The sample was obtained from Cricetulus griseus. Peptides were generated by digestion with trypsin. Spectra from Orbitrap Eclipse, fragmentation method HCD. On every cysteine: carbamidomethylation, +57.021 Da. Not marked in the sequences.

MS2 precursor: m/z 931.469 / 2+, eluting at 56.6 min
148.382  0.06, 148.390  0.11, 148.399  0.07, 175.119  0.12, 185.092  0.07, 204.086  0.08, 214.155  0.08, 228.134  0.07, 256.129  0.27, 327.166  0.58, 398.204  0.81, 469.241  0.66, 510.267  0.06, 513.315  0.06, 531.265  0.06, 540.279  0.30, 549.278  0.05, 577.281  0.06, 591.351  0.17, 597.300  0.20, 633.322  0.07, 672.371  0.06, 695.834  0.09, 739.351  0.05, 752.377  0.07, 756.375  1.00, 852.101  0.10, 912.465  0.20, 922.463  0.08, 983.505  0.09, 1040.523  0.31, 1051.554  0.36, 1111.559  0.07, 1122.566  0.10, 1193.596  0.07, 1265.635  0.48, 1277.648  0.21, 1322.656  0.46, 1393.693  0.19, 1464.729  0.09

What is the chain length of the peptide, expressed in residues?
Its length is 25 residues.

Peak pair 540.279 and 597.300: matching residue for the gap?
The gap is 57.021, which matches glycine (G), residue mass 57.021.

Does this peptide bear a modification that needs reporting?
Reportable modification: yes; acetylation on the N-terminus.

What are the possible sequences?
* (+42.01)-AAAAAAAGPGAGAGVPGAGGGGGAR - confident

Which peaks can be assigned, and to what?
175.119 [y1], 185.092 [b2], 228.134 [a3], 256.129 [b3], 327.166 [b4], 398.204 [b5], 469.241 [b6], 531.265 [y7], 540.279 [b7], 597.300 [b8], 633.322 [y17++], 739.351 [y10-NH3], 756.375 [y10], 912.465 [y12], 922.463 [parent-H2O++], 983.505 [y13], 1040.523 [y14], 1111.559 [y15], 1265.635 [y17], 1322.656 [y18], 1393.693 [y19], 1464.729 [y20]

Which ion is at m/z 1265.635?
Ion y17 is the peak at m/z 1265.635: the last 17 residues (PGAGAGVPGAGGGGGAR), charge 1+.

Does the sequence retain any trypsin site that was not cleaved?
Zero.